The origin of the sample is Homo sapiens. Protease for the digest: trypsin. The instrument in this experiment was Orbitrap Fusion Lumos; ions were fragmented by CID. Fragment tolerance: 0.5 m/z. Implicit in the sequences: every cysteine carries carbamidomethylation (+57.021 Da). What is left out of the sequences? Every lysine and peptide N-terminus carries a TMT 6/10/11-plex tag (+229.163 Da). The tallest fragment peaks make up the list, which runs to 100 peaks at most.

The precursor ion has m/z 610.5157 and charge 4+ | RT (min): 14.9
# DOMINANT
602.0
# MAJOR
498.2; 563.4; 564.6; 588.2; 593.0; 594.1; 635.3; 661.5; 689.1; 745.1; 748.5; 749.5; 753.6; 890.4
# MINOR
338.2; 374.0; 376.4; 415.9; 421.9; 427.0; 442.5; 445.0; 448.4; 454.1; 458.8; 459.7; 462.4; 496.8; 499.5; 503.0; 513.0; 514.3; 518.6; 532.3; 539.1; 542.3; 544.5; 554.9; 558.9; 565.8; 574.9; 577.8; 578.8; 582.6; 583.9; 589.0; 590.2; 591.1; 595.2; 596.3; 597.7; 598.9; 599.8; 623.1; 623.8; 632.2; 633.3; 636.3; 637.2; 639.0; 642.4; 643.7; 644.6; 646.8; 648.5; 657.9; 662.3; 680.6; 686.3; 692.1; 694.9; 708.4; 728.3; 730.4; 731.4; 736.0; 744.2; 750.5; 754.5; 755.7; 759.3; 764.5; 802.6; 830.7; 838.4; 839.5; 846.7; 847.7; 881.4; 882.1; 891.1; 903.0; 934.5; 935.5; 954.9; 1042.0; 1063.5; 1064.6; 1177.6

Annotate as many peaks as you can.
338.2 y2 +YR, 498.2 y3 +C, 635.3 y4 +H, 462.4 y6++ +CQ, 513.0 y7++ +T, 563.4 y8++ +T, 689.1 y10++ +NH, 753.6 y11++ +E, 846.7 y12++ +W, 594.1 y13+++ +S, 532.3 b3 +QSS, 661.5 b4 +E, 748.5 b5 +S, 934.5 b6 +W, 1063.5 b7 +E, 1177.6 b8 +N, 657.9 b9++ +H, 708.4 b10++ +T, 903.0 b13++ +TCQ, 514.3 b3-H2O, 730.4 b5-H2O, 636.3 y4 M+1, 662.3 b4 M+1, 935.5 b6 M+1, 1064.6 b7 M+1

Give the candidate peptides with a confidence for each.
QSSESWENHTTCQHCYR, probability 99%